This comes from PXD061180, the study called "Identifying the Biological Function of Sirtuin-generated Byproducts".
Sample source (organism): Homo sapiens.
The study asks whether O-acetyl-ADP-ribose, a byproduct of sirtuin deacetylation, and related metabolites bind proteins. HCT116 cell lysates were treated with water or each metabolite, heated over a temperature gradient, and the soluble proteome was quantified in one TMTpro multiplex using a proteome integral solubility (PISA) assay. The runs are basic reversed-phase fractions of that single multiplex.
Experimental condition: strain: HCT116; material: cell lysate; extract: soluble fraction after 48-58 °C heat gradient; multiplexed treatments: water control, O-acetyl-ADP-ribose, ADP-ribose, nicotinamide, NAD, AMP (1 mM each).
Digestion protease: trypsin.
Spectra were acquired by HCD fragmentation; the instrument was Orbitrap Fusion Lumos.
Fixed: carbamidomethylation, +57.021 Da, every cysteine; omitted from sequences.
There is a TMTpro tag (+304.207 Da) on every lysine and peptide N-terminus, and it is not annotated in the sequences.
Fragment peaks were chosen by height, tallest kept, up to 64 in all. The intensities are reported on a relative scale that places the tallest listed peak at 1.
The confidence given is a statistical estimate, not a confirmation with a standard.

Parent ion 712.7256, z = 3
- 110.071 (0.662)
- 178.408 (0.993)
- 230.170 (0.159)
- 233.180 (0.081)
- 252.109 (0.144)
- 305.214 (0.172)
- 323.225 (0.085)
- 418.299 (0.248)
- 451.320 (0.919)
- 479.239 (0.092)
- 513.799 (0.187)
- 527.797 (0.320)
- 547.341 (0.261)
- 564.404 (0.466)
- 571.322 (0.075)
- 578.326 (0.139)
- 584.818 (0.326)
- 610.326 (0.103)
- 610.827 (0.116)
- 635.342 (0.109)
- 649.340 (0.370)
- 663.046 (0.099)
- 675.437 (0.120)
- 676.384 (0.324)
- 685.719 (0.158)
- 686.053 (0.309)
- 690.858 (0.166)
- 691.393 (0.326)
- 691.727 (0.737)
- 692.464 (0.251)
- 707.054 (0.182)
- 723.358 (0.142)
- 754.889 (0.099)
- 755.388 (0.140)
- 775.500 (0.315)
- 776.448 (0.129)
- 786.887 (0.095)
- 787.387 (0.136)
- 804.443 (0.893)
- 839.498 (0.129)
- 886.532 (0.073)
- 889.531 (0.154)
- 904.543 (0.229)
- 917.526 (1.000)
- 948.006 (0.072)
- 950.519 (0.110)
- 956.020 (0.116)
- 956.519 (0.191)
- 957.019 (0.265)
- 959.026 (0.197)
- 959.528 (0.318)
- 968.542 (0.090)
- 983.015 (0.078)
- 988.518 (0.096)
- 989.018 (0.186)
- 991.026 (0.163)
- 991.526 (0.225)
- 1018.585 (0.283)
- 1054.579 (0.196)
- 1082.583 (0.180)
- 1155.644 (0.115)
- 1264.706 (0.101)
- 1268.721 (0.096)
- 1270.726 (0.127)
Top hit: LEEQLHNEM[+15.9949]QLK
Estimated probability: 0.99
Modified residues: oxidation on M9
Chemical formula: C80[13C]14H156N20[15N]4O29S
Calculated monoisotopic mass: 2135.1542 Da
Precursor mass error: +0.4 ppm
Explained intensity: 66%
Cleavages seen: 11 of 11
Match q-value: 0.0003
Taxon: Homo sapiens
Measured neutral mass: 2135.155 Da
Stretches of unproven order: none
What each peak is:
m/z 110.071: H immonium
m/z 252.109: internal HN
m/z 305.214: intact tag
m/z 418.299: b1
m/z 451.320: y1
m/z 527.797: b6^2
m/z 547.341: b2
m/z 564.404: y2
m/z 578.326: y7-64^2
m/z 584.818: b7^2
m/z 610.326: y7^2
m/z 610.827: y7^2 isotope
m/z 649.340: b8^2
m/z 675.437: y3-17
m/z 676.384: b3
m/z 691.393: precursor-64^3
m/z 691.727: precursor-64^3 isotope
m/z 692.464: y3
m/z 707.054: precursor-17^3
m/z 775.500: y4-64
m/z 776.448: a4
m/z 786.887: b10^2
m/z 787.387: b10^2 isotope
m/z 804.443: b4
m/z 839.498: y4
m/z 889.531: a5
m/z 904.543: y5-64
m/z 917.526: b5
m/z 968.542: y5
m/z 1018.585: y6-64
m/z 1054.579: b6
m/z 1082.583: y6
m/z 1155.644: y7-64
m/z 1268.721: y8-64